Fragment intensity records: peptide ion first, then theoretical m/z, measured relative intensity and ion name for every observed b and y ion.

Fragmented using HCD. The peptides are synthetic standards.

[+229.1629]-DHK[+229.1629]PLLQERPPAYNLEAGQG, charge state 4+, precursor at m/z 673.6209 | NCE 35
- 204.098 8 [y2+]
- 261.119 4 [y3+]
- 332.156 3 [y4+]
- 345.197 18 [b1+]
- 388.250 1 [b6+++]
- 420.261 24 [b3++]
- 468.787 2 [b4++]
- 482.256 4 [b2+]
- 525.329 7 [b5++]
- 525.984 3 [b9+++]
- 558.335 1 [b10+++]
- 581.871 5 [b6++]
- 614.365 19 [b12+++]
- 668.719 27 [b13+++]
- 706.734 100 [b14+++]
- 710.422 3 [b8++]
- 744.428 29 [b15+++]
- 787.442 46 [b16+++]
- 811.121 7 [b17+++]
- 830.129 3 [b18+++]
- 839.514 4 [b3+]
- 921.044 2 [b12++]
- 1002.575 4 [b13++]
- 1059.597 20 [b14++]
- 1116.139 2 [b15++]
- 1180.660 1 [b16++]

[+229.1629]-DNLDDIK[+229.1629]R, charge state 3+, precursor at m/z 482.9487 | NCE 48
- 175.119 100 [y1+]
- 266.692 6 [y2++]
- 323.234 42 [y3++]
- 345.197 51 [b1+]
- 380.748 24 [y4++]
- 438.261 3 [y5++]
- 459.240 67 [b2+]
- 494.803 1 [y6++]
- 532.377 1 [y2+]
- 551.825 5 [y7++]
- 572.324 13 [b3+]
- 645.461 2 [y3+]
- 687.351 23 [b4+]
- 802.378 35 [b5+]
- 875.515 2 [y5+]
- 915.462 2 [b6+]

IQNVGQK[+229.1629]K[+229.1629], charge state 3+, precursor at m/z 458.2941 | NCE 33
- 242.150 16 [b2+]
- 356.193 6 [b3+]
- 367.270 8 [y2++]
- 376.276 5 [y1+]
- 431.300 7 [y3++]
- 455.261 1 [b4+]
- 459.810 62 [y4++]
- 509.345 24 [y5++]
- 566.366 100 [y6++]
- 630.395 12 [y7++]

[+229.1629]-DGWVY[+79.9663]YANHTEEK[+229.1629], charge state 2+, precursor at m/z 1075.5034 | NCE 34
- 345.197 100 [b1+]
- 376.276 63 [y1+]
- 402.219 32 [b2+]
- 505.318 40 [y2+]
- 588.298 65 [b3+]
- 610.809 2 [y8++]
- 634.361 30 [y3+]
- 687.366 50 [b4+]
- 708.303 1 [b9++]
- 732.324 4 [y9++]
- 735.409 40 [y4+]
- 781.858 2 [y10++]
- 823.348 1 [b11++]
- 872.468 30 [y5+]
- 887.869 3 [b12++]
- 903.409 9 [y12++]
- 930.396 22 [b5+]
- 986.510 19 [y6+]
- 1057.548 18 [y7+]
- 1093.459 11 [b6+]
- 1164.496 9 [b7+]
- 1220.611 12 [y8+]
- 1278.539 8 [b8+]
- 1415.598 3 [b9+]
- 1463.641 4 [y9+]
- 1562.709 3 [y10+]
- 1645.689 1 [b11+]
- 1805.810 2 [y12+]

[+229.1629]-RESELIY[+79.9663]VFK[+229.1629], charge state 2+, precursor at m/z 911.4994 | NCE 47
- 376.276 100 [y1+]
- 386.271 69 [b1+]
- 422.740 10 [b5++]
- 479.282 9 [b6++]
- 515.314 17 [b2+]
- 523.344 49 [y2+]
- 602.346 16 [b3+]
- 622.413 18 [y3+]
- 731.389 60 [b4+]
- 844.473 26 [b5+]
- 865.442 7 [y4+]
- 957.557 14 [b6+]
- 978.526 5 [y5+]

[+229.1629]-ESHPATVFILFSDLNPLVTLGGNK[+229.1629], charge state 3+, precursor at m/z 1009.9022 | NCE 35
- 292.156 1 [b3++]
- 340.682 1 [b4++]
- 359.213 4 [b1+]
- 376.200 14 [b5++]
- 376.276 18 [y1+]
- 426.724 23 [b6++]
- 446.245 4 [b2+]
- 476.258 46 [b7++]
- 490.319 10 [y2+]
- 547.340 18 [y3+]
- 549.793 100 [b8++]
- 564.353 2 [y9++]
- 583.304 36 [b3+]
- 604.362 61 [y4+]
- 606.335 67 [b9++]
- 621.374 2 [y10++]
- 662.877 31 [b10++]
- 680.357 2 [b4+]
- 717.446 25 [y5+]
- 736.411 7 [b11++]
- 751.394 8 [b5+]
- 779.927 3 [b12++]
- 818.493 61 [y6+]
- 837.440 25 [b13++]
- 852.441 7 [b6+]
- 893.982 4 [b14++]
- 917.562 23 [y7+]
- 951.004 8 [b15++]
- 951.510 20 [b7+]
- 1030.646 8 [y8+]
- 1098.578 18 [b8+]
- 1127.699 56 [y9+]
- 1211.662 19 [b9+]
- 1212.672 7 [b20++]
- 1241.741 14 [y10+]
- 1291.731 4 [y22++]
- 1324.746 13 [b10+]
- 1354.826 4 [y11+]
- 1469.853 4 [y12+]
- 1471.815 4 [b11+]
- 1556.885 4 [y13+]
- 1673.874 5 [b13+]
- 1703.953 2 [y14+]
- 1786.958 2 [b14+]
- 1901.001 4 [b15+]

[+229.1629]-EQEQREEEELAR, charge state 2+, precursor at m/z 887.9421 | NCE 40
- 175.119 100 [y1+]
- 246.156 17 [y2+]
- 359.213 18 [b1+]
- 359.240 21 [y3+]
- 487.271 23 [b2+]
- 488.283 26 [y4+]
- 579.783 8 [b7++]
- 580.289 17 [y9++]
- 616.314 34 [b3+]
- 617.325 27 [y5+]
- 644.304 12 [b8++]
- 644.810 6 [y10++]
- 708.839 40 [y11++]
- 744.373 18 [b4+]
- 746.368 15 [y6+]
- 765.368 11 [b10++]
- 800.886 14 [b11++]
- 875.411 13 [y7+]
- 900.474 6 [b5+]
- 1029.516 5 [b6+]
- 1158.559 8 [b7+]
- 1159.570 5 [y9+]
- 1287.601 8 [b8+]
- 1288.613 5 [y10+]
- 1416.671 13 [y11+]